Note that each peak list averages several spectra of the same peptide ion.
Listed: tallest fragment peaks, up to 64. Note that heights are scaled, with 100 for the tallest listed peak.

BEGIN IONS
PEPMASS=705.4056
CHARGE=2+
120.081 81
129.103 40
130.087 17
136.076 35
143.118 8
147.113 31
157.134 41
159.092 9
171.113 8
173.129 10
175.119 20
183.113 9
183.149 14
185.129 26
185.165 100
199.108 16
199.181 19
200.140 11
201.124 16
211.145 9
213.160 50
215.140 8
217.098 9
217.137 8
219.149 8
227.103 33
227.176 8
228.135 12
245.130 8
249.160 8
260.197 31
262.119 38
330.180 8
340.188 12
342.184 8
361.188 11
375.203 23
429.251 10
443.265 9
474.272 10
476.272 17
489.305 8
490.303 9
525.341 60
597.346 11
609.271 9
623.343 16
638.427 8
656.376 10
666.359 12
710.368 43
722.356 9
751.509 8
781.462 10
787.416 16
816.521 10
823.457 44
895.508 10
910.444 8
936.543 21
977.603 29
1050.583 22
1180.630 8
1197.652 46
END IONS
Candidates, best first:
1. IVFNLLSFSELK - 99%
PTMs: none
Chemical formula: C68H108N14O18
Theoretical neutral mass: 1408.7966 Da
Share of listed intensity explained: 57%
Order not shown by the fragments: I1-V2, S9-E10
Peak annotations: 120.08: imm. F, 129.10: y1-H2O, 130.09: y1-NH3, 147.11: y1, 173.13: int LS-CO, 183.11: int LS-H2O, 185.17: a2, 199.18: int LL-CO, 200.14: int NL-CO, 201.12: int LS, 213.16: b2, 227.18: int LL, 228.14: int NL, 260.20: y2, 262.12: int FN, 361.19: int VFN, 375.20: int FNL, 474.27: b4, 476.27: y4, 623.34: y5, 710.37: y6, 823.46: y7, 936.54: y8, 1050.58: y9, 1180.63: y10-NH3, 1197.65: y10

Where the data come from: Material from Escherichia coli was analysed. How were the ions fragmented? By HCD.